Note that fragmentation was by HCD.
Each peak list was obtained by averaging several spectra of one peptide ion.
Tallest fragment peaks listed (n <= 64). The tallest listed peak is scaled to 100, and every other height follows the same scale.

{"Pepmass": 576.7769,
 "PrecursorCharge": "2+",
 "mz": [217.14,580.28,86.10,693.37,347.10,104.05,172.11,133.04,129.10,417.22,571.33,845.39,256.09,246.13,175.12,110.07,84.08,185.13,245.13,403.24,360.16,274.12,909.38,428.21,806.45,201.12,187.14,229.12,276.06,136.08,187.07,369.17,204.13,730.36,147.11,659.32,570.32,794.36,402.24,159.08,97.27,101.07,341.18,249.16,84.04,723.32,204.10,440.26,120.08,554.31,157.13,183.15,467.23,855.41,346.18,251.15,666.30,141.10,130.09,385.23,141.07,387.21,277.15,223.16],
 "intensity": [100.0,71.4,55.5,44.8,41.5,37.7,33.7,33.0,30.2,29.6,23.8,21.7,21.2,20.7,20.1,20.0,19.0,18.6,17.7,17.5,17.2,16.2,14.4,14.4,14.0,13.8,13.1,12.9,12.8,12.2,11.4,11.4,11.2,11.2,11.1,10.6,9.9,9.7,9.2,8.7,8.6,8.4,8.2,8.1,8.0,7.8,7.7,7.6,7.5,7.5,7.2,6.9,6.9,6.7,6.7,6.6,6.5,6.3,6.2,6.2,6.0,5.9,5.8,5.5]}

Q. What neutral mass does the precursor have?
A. 1151.539 Da, the result of (m/z minus 1.00728) times 2.

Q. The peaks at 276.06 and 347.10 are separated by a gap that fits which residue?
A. Spacing 71.04 -> alanine (A), residue mass 71.04.

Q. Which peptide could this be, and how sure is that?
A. DC(cam)AIIYAGNR - confident

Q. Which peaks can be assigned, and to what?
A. 86.10 = imm(L/I), 133.04 = imm(C(cam)), 136.08 = imm(Y), 175.12 = y(1), 276.06 = b(2), 346.18 = y(3), 347.10 = b(3), 417.22 = y(4), 580.28 = y(5), 693.37 = y(6), 806.45 = y(7)

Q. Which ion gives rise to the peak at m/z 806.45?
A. That's y(7) at m/z 806.45, in other words the last 7 residues (IIYAGNR), charge 1+.

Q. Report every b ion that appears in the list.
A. b2 and b3.

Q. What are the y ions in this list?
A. y1, y3, y4, y5, y6 and y7.